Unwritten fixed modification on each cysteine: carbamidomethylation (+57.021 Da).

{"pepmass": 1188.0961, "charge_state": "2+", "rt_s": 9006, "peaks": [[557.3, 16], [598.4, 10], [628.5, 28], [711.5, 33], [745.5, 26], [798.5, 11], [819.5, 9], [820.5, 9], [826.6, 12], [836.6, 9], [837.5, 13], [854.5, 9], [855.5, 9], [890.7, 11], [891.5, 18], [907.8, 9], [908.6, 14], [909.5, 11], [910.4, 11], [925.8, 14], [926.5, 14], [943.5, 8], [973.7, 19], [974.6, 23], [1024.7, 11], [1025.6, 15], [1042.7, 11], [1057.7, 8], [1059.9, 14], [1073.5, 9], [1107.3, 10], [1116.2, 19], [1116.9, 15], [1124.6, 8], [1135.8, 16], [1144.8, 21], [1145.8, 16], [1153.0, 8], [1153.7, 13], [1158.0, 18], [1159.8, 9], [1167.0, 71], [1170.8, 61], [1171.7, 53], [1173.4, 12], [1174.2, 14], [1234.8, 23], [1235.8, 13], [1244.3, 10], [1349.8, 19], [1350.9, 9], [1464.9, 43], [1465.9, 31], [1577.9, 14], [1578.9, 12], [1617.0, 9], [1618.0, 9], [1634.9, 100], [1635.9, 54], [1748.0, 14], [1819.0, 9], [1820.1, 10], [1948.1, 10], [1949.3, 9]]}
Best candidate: (+43.01)-TLGIEAIGIDDNFFDLGGHSLK
Confidence: fairly high
Modified residues: carbamylation on the N-terminus
Molecular formula: C106H163N27O35
Matched intensity: 47%
Neutral mass: 2374.178 Da
Ion assignments:
m/z 598.4: y6
m/z 711.5: y7
m/z 826.6: y8
m/z 973.7: y9
m/z 1234.8: y11
m/z 1349.8: y12
m/z 1464.9: y13
m/z 1577.9: y14
m/z 1634.9: y15
m/z 1748.0: y16
m/z 1819.0: y17
m/z 910.4: y17²⁺
m/z 1948.1: y18
m/z 974.6: y18²⁺
m/z 1059.9: y20²⁺
m/z 1116.2: y21²⁺
m/z 557.3: b5
m/z 628.5: b6
m/z 798.5: b8
m/z 1235.8: y11 iso1
m/z 1350.9: y12 iso1
m/z 1465.9: y13 iso1
m/z 1578.9: y14 iso1
m/z 1635.9: y15 iso1
m/z 1820.1: y17 iso1

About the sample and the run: Species of origin: Bacillus subtilis subsp. subtilis str. 168. Experimental condition: strain: 168 trp+; material: cells; extract: Lys-C digest; method: LTQ Orbitrap Elite, CID. Which fragmentation method? CID. Fragment m/z values are accurate only to about 0.5.